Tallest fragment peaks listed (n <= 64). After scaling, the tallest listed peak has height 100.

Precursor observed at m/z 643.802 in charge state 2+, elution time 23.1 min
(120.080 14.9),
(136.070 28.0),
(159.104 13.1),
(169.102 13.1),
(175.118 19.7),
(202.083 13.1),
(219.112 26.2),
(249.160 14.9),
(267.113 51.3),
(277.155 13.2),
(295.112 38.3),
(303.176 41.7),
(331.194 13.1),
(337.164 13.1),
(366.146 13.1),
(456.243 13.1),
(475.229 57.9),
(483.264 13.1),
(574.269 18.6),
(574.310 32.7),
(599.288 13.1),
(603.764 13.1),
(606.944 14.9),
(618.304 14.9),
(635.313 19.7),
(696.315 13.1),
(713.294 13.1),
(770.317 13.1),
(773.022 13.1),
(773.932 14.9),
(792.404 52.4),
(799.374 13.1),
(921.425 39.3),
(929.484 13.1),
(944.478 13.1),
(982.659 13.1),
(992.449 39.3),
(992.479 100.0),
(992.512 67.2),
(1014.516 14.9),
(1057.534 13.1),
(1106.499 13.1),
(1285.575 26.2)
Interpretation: YMAEFAVGDQR
Confidence: 90%
Modifications: none
Formula: C56H83N15O18S
Theoretical neutral mass: 1285.5761 Da
Share of listed intensity explained: 50%
Bonds covered: 7 of 10
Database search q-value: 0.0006
Observed mass: 1285.589 Da
Order not fixed by the main ion series: Y1-M2, F5-A6, G8-D9
Fragment matches: 120.08 = immonium F | 175.12 = y1 | 219.11 = int. FA | 267.11 = a2 | 295.11 = b2 | 303.18 = y2 | 366.15 = b3 | 475.23 = y4 | 574.31 = y5 | 713.29 = b6 | 792.40 = y7 | 921.43 = y8 | 992.48 = y9 | 1106.50 = y10-NH3

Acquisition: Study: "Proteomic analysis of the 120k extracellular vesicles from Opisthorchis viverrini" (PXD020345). The analysed material came from Opisthorchis viverrini. Sample conditions: material: 120k extracellular vesicles from adult worm excretory/secretory products; medium: RPMI 1640 with 1% glucose; extract: intravesicular cargo proteins (sonication release); fraction: gel slice 4. Proteins were proteolysed with trypsin. For these measurements the instrument was TripleTOF 6600.